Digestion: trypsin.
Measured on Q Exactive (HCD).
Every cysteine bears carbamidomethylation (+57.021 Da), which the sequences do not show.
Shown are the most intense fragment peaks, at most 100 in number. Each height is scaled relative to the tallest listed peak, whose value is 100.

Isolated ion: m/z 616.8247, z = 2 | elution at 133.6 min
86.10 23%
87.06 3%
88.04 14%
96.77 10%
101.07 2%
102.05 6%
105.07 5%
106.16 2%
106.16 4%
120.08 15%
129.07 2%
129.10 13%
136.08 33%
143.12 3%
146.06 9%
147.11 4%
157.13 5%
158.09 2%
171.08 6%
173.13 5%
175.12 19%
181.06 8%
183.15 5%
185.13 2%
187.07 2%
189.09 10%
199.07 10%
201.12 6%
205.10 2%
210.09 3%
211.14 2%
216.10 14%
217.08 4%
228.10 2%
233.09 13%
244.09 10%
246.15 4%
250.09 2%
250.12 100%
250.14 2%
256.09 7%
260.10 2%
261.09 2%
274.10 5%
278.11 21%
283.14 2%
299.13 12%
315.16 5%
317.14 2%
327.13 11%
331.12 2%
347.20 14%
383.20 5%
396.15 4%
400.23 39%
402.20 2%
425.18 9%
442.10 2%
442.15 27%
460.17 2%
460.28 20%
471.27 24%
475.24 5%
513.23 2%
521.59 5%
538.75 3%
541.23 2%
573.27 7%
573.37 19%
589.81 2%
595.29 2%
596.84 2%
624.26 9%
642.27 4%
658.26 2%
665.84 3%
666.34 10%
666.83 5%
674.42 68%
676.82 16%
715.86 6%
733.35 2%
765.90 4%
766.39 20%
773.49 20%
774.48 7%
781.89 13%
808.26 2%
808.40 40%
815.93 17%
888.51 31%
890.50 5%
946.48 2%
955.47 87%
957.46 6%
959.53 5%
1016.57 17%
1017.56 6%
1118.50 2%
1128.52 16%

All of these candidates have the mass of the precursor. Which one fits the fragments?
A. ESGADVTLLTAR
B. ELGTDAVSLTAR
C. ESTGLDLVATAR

Candidate A. Matched fragment ions of the b and y series: 12 for A, 4 for B and 5 for C.

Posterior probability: 0.99
Marked peaks: y1 +R = 175.12; y2 +A = 246.15; y3 +T = 347.20; y4 +L = 460.28; y5 +L = 573.37; y6 +T = 674.42; y7 +V = 773.49; y8 +D = 888.51; y10 +GA = 1016.57; b2 +ES = 217.08; b3 +G = 274.10; b5 +AD = 460.17; y1-17 = 158.09; b2-18 = 199.07; b3-18 = 256.09; b4-18 = 327.13; b5-18 = 442.15; b6-18 = 541.23; b7-18 = 642.27; a1 = 102.05; a2 = 189.09; int SGA = 216.10; int GAD = 244.09; int SGAD = 331.12; L/I immonium = 86.10; D immonium = 88.04